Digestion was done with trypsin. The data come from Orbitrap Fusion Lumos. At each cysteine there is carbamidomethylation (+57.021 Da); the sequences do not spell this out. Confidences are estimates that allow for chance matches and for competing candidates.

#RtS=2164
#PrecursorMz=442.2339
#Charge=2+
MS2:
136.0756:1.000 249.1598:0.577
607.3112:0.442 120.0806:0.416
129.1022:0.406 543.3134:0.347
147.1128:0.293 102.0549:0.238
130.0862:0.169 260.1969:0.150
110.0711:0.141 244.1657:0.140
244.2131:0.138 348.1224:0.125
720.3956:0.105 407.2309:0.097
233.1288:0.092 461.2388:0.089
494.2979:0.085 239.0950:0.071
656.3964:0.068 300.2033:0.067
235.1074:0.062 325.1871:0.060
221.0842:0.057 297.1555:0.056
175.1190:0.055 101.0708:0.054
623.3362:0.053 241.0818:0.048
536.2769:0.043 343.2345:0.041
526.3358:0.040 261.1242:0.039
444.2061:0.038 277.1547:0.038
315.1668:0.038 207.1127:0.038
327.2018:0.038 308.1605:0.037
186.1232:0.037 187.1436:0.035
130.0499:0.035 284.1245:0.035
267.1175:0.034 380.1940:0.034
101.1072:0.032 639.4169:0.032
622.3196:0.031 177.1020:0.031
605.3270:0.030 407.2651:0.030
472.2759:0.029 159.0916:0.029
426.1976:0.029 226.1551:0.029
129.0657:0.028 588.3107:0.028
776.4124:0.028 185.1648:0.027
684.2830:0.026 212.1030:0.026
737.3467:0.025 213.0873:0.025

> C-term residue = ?
Lysine, written K.

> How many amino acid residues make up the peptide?
Residues: 7.

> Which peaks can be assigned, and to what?
147.1128 is y1, 260.1969 is y2, 407.2309 is y3, 536.2769 is y4, 607.3112 is y5, 720.3956 is y6, 277.1547 is b2, 737.3467 is b6, 129.1022 is y1-H2O, 130.0862 is y1-NH3, 343.2345 is y3-CH4SO, 472.2759 is y4-CH4SO, 543.3134 is y5-CH4SO, 656.3964 is y6-CH4SO, 249.1598 is a2, 261.1242 is int(M[+15.9949]I), 348.1224 is int(AEM[+15.9949]), 101.1072 is imm K, 102.0549 is imm E, 136.0756 is imm Y

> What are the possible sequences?
YIAEM[+15.9949]IK
Certainty: confident
Likely also present: KGEEQEESFIK, charge 3, m/z 441.89; its peaks: 186.1232 is b2, 315.1668 is b3, 407.2651 is y3, 444.2061 is b4, 494.2979 is y4, 623.3362 is y5